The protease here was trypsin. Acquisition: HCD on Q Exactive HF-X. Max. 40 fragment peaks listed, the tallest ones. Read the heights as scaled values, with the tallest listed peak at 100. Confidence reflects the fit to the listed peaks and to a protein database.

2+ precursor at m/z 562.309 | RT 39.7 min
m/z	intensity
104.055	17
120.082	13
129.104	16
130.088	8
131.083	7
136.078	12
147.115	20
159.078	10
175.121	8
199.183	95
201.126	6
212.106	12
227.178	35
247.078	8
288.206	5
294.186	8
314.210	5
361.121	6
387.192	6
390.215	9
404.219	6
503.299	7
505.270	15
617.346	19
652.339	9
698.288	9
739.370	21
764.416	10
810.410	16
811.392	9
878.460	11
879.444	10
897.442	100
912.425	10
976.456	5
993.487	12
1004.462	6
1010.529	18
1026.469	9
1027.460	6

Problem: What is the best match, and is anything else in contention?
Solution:
1. ILSASFTQEK, high, 99%

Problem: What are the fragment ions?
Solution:
897.442: y8+
199.183: a2+
227.178: b2+
739.370: y6+
147.115: y1+
1010.529: y9+
129.104: y1-H2O+
810.410: y7+
505.270: y4+
120.082: imm. F
159.078: internal SA
652.339: y5+
130.088: y1-NH3+
131.083: internal SA-CO
404.219: y3+
387.192: y3-NH3+
201.126: internal LS
314.210: b3+
Probably mixed in: MDNFNINTR/2 at m/z 562.77, with y1+ 175.121, b2+ 247.078, b3+ 361.121, y3+ 390.215, y4+ 503.299, y5+ 617.346, y6+ 764.416, y7+ 878.460, y8+ 993.487